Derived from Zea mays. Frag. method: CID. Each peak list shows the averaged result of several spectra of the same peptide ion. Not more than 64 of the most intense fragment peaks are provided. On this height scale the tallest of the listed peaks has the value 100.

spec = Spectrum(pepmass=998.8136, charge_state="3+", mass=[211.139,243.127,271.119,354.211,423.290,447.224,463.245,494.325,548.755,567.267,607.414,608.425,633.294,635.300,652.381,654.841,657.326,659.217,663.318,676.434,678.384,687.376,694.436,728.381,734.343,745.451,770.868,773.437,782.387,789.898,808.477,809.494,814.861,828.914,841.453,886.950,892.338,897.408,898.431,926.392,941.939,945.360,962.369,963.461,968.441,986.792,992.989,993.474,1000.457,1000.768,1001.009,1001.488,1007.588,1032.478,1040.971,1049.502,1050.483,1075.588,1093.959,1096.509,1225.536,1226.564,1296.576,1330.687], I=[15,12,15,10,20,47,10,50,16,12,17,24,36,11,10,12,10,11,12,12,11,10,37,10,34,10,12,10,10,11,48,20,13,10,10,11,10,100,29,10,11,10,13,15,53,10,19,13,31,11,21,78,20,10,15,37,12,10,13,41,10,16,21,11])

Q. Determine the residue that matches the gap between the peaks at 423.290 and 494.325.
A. The match is alanine (A): gap 71.035, residue mass 71.037.

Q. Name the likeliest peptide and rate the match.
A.
1. PIVLALSNPTSQSEC[Carbamidomethyl]TAEQAYTWSQGR (99%)

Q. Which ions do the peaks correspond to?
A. b2 = 211.139; b4 = 423.290; y4 = 447.224; b5 = 494.325; y9++ = 548.755; b6 = 607.414; y5 = 633.294; b7-H2O = 676.434; b7 = 694.436; y6 = 734.343; b8 = 808.477; b8 M+1 = 809.494; y7 = 897.408; y8 = 968.441; b11-H2O = 1075.588; y19++ = 1093.959; y9 = 1096.509; y10 = 1225.536; y11 = 1296.576

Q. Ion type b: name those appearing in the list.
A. b2, b4, b5, b6, b7 and b8.

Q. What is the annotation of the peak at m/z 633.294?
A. What appears at m/z 633.294 is y5, namely the last 5 residues (WSQGR), charge 1+.